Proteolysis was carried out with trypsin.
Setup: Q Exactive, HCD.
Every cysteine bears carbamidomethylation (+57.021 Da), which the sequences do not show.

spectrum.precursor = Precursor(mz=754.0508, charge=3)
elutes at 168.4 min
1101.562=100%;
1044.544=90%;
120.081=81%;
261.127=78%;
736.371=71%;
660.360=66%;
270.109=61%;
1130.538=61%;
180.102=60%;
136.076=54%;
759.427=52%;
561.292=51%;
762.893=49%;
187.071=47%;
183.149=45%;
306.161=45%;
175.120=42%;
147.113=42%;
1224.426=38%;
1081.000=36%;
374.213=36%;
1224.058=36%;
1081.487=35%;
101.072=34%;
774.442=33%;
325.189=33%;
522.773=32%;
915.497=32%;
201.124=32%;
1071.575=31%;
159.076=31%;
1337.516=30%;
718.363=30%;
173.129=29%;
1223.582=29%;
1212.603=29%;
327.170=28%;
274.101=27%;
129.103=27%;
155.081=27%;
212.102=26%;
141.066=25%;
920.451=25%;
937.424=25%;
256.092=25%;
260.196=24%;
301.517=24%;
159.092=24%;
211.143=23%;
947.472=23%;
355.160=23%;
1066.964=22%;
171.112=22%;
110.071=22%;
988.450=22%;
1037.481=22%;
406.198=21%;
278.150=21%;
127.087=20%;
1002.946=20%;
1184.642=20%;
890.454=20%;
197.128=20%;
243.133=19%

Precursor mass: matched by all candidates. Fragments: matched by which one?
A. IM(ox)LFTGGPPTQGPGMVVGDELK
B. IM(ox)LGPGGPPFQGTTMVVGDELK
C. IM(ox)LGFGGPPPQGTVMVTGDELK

Option A.

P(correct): 0.99
Peak labels: {"Imm-Q": 101.072, "Imm-F": 120.081, "y1-H2O": 129.103, "y1": 147.113, "b2-CH4SO": 197.128, "internal GGP": 212.102, "y2": 260.196, "b2": 261.127, "b3": 374.213, "y10 2+": 522.773, "y5": 561.292, "y6": 660.360, "b7-H2O": 718.363, "b7": 736.371, "y7": 759.427, "y15 2+": 762.893, "y8": 890.454, "y10": 1044.544, "y11": 1101.562, "y12-NH3": 1212.603}